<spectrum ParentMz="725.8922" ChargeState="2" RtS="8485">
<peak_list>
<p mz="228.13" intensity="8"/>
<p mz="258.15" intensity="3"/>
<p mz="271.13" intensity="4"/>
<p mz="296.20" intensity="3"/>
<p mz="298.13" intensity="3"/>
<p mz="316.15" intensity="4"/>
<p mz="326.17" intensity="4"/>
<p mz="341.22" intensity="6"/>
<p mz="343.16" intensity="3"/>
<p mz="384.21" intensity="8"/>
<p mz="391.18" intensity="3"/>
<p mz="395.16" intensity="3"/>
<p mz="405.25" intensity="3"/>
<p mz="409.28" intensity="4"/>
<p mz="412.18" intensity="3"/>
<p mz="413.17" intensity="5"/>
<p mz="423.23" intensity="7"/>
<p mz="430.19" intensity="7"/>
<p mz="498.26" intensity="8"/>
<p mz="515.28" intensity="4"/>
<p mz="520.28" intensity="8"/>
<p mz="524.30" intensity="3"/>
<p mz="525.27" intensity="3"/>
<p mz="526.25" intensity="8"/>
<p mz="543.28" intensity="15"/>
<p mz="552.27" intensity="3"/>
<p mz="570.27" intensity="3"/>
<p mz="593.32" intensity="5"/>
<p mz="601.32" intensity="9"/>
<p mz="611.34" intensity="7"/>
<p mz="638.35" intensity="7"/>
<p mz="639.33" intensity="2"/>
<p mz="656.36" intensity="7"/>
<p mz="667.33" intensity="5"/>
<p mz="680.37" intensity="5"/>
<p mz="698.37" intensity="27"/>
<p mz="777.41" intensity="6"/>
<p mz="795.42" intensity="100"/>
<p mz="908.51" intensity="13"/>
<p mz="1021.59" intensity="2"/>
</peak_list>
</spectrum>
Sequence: SDLNLLPPPLDEK
Confidence: almost certain
Precursor error: -1.1 ppm
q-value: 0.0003
Order taken from the database: S1-L3, P9-L10, D11-K13
Peak identities: 391.18: y3 +DEK | 601.32: y5 +PL | 698.37: y6 +P | 795.42: y7 +P | 908.51: y8 +L | 1021.59: y9 +L | 316.15: b3 +SDL | 430.19: b4 +N | 543.28: b5 +L | 656.36: b6 +L | 258.15: y2-H2O | 680.37: y6-H2O | 777.41: y7-H2O | 298.13: b3-H2O | 412.18: b4-H2O | 413.17: b4-NH3 | 525.27: b5-H2O | 526.25: b5-NH3 | 638.35: b6-H2O | 639.33: b6-NH3 | 515.28: a5 | 341.22: int LNL | 343.16: int DLN | 405.25: int LPPP | 423.23: int PPLD | 520.28: int PPPLD | 552.27: int PPLDE

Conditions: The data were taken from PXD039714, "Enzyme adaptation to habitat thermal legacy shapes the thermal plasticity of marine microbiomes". Native proteomes of marine sediment microbial communities from sites along a latitudinal temperature gradient were analysed by shotgun proteomics. The study asks whether enzyme thermal adaptation to habitat temperature (mean annual temperature and variability) explains microbiome thermal plasticity. The sample: organism: marine sediment microbial community; material: marine sediment proteome. Proteins were digested with trypsin. The data come from TripleTOF 5600.